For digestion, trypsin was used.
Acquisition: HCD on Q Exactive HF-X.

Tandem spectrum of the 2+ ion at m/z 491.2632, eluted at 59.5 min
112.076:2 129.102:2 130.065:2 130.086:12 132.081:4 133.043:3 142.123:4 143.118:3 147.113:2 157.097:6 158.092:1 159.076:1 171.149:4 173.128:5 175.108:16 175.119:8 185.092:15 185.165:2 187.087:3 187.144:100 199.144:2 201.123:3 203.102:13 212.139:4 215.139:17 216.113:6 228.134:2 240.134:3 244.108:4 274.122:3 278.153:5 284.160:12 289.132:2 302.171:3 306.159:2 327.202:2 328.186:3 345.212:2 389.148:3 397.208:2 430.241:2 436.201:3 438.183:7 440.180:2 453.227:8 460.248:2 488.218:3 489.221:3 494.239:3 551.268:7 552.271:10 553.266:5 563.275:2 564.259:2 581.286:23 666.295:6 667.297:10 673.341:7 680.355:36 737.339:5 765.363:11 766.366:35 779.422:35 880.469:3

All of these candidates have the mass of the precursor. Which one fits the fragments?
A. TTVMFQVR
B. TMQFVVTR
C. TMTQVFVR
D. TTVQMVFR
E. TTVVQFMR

TTVVQFMR, option E. b and y ions with a match: 6 for A, 2 for B, 2 for C, 6 for D and 9 for E.

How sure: 99%
Labelled peaks: 175.119 -> y(1) +R, 306.159 -> y(2) +M, 453.227 -> y(3) +F, 581.286 -> y(4) +Q, 680.355 -> y(5) +V, 779.422 -> y(6) +V, 880.469 -> y(7) +T, 203.102 -> b(2) +TT, 302.171 -> b(3) +V, 158.092 -> y(1)-NH3, 289.132 -> y(2)-NH3, 436.201 -> y(3)-NH3, 563.275 -> y(4)-H2O, 564.259 -> y(4)-NH3, 185.092 -> b(2)-H2O, 284.160 -> b(3)-H2O, 175.108 -> a(2), 327.202 -> int VVQ
Probable second peptide in the scan: TIVDLC(+57.02)MK/2 at m/z 490.25, with 147.113 -> y(1), 215.139 -> b(2), 278.153 -> y(2), 438.183 -> y(3), 551.268 -> y(4), 666.295 -> y(5), 765.363 -> y(6)